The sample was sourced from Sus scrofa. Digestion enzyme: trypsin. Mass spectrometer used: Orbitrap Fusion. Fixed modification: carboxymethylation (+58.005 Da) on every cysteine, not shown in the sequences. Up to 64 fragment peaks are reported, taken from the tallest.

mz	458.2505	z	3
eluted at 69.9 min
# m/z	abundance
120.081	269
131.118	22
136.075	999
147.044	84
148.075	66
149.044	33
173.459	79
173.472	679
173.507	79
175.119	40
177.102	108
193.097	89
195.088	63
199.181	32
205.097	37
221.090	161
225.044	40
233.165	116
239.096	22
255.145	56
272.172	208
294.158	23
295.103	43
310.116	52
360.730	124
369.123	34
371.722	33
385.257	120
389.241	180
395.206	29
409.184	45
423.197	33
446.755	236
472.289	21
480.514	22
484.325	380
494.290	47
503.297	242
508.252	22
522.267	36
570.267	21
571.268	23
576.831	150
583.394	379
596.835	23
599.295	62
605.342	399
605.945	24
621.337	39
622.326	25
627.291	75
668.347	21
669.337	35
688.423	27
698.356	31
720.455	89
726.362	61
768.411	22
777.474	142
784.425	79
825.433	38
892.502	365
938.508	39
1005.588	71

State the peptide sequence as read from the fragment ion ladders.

The precursor ion at m/z 458.2505 carries charge 3+, so its neutral mass is 1371.730 Da.

From the C-terminus, the y series, with water plus one proton (19.018) as its origin:
y1 175.119: +156.101 = R
y2 272.172: +97.053 = P
y3 385.257: +113.085 = L/I
y4 484.325: +99.068 = V
y5 583.394: +99.069 = V
y6 720.455: +137.061 = H
y7 777.474: +57.019 = G
y8 892.502: +115.028 = D
y9 1005.588: +113.086 = L/I
Remaining mass between the last y ion and MH+: 367.15 = an unresolved gap

From these steps alone: <gap 367.15>LDGHVVLPR. L is written for L/I.

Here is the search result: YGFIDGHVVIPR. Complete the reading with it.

367.15 Da is YGF, whose residues add up to 367.153.
The whole peptide comes to 1371.730 Da, against 1371.730 measured.

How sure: near certain
Ions assigned: 120.081 = imm F | 136.075 = imm Y | 175.119 = y1 | 177.102 = internal-GF-CO | 193.097 = a2 | 195.088 = internal-GH | 205.097 = internal-GF | 221.090 = b2 | 255.145 = y2-NH3 | 272.172 = y2 | 294.158 = internal-GHV | 310.116 = internal-DGH | 360.730 = y6++ | 385.257 = y3 | 389.241 = y7++ | 409.184 = internal-DGHV | 423.197 = internal-IDGH | 446.755 = y8++ | 484.325 = y4 | 494.290 = y9-H2O++ | 503.297 = y9++ | 576.831 = y10++ | 583.394 = y5 | 605.342 = y11++ | 720.455 = y6 | 777.474 = y7 | 892.502 = y8 | 1005.588 = y9